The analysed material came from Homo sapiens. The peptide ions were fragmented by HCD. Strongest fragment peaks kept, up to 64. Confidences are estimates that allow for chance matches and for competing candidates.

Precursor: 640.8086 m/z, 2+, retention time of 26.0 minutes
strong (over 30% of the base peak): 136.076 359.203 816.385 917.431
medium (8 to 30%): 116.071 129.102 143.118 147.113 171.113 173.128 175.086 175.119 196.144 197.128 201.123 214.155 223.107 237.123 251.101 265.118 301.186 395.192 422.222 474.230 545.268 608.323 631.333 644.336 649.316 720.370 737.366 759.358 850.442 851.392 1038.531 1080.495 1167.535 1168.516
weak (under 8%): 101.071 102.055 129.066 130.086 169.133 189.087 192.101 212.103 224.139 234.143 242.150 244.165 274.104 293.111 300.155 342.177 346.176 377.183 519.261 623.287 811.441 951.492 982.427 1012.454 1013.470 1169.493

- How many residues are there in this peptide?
  12 residues.

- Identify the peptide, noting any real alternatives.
  ISYTGDVADPSR
Match confidence: secure, 99%

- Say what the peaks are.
  136.076 -> imm. Y | 143.118 -> VA-CO internal | 171.113 -> VA internal | 173.128 -> a2 | 175.119 -> y1 | 201.123 -> b2 | 223.107 -> SY-CO internal | 237.123 -> YT-CO internal | 251.101 -> SY internal | 265.118 -> YT internal | 274.104 -> TGD internal | 342.177 -> y3-NH3 | 346.176 -> b3-H2O | 359.203 -> y3 | 474.230 -> y4 | 545.268 -> y5 | 644.336 -> y6 | 759.358 -> y7 | 816.385 -> y8 | 917.431 -> y9 | 1080.495 -> y10 | 1167.535 -> y11